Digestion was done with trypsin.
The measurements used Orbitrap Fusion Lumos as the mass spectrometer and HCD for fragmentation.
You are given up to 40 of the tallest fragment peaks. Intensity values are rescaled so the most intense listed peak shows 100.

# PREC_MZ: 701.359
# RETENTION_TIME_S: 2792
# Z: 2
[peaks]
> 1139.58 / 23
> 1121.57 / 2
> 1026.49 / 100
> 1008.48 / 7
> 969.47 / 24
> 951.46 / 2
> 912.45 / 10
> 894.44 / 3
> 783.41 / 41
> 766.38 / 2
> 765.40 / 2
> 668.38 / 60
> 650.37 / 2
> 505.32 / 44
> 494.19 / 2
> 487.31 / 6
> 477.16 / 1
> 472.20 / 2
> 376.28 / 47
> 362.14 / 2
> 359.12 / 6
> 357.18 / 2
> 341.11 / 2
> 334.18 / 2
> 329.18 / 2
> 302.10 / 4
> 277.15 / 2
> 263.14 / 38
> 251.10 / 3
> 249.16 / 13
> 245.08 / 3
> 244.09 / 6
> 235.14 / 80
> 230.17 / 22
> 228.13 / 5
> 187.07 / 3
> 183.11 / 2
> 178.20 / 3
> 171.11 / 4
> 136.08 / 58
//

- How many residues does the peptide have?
  Number of residues: 10.

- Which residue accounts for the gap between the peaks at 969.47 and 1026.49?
  The interval measures 57.02 and matches glycine (G), residue mass 57.02.

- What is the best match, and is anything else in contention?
  VYIGGEDYEK[TMT6plex] (firm)

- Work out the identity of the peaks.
  immonium Y (136.08); IG internal (171.11); GE internal (187.07); IGG internal (228.13); tag ion (230.17); a2 (235.14); GGE internal (244.09); ED internal (245.08); YI-CO internal (249.16); b2 (263.14); YI internal (277.15); GED internal (302.10); YIG internal (334.18); IGGE internal (357.18); GGED internal (359.12); y1 (376.28); y2-H2O (487.31); y2 (505.32); y3-H2O (650.37); y3 (668.38); y4-H2O (765.40); y4-NH3 (766.38); y4 (783.41); y5-H2O (894.44); y5 (912.45); y6-H2O (951.46); y6 (969.47); y7-H2O (1008.48); y7 (1026.49); y8-H2O (1121.57); y8 (1139.58)

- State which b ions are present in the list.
  b2.